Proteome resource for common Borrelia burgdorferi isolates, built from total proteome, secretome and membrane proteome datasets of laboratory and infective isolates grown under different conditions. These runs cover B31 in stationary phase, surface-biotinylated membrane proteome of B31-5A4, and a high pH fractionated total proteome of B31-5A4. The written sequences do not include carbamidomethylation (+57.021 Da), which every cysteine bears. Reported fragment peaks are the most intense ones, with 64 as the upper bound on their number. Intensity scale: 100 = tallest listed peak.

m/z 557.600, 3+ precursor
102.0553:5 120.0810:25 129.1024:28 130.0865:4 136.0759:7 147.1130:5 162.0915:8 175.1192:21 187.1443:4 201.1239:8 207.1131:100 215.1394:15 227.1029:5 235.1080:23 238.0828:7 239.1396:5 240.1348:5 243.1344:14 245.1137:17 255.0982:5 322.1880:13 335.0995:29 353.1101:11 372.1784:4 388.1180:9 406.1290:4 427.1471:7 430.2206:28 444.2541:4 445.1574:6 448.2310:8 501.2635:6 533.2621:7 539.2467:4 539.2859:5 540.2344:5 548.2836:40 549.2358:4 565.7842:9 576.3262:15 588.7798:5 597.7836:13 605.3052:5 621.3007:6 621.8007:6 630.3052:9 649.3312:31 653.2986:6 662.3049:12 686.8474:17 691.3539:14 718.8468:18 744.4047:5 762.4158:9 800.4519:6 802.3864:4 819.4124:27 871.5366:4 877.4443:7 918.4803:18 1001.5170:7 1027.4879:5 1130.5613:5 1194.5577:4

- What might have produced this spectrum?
  SFLEEM(+15.99)VQDKW(+15.99)AR, secure

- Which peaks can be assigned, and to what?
  a(2) = 207.1131, y(3)-H2O = 430.2206, y(6) = 819.4124, imm F = 120.0810, b(2) = 235.1080, y(1) = 175.1192, y(7) = 918.4803, y(11)²⁺ = 718.8468, y(11)-CH4SO²⁺ = 686.8474, int(LE-CO) = 215.1394, y(4) = 576.3262, y(5) = 691.3539, int(LE) = 243.1344, y(9)²⁺ = 597.7836, y(10)²⁺ = 662.3049, y(10)-CH4SO²⁺ = 630.3052, y(9)-CH4SO²⁺ = 565.7842, int(EEM(+15.99)-H2O) = 388.1180, y(3) = 448.2310, y(8)-CH4SO = 1001.5170, y(8)²⁺ = 533.2621, y(10)-H2O²⁺ = 653.2986, y(8)-CH4SO²⁺ = 501.2635, y(9)-CH4SO = 1130.5613, y(9)-H2O²⁺ = 588.7798, imm E = 102.0553, y(9) = 1194.5577, int(EEM(+15.99)) = 406.1290, y(6)-NH3 = 802.3864, int(LEE) = 372.1784

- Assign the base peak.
  At m/z 207.1131: a(2), corresponding to the first 2 residues (SF), charge 1+, minus CO.

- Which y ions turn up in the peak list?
  y1, y3, y4, y5, y6, y7, y8, y9, y10 and y11.

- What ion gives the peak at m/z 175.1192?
  The annotation at m/z 175.1192 is y(1), which stands for the last residue (R), charge 1+.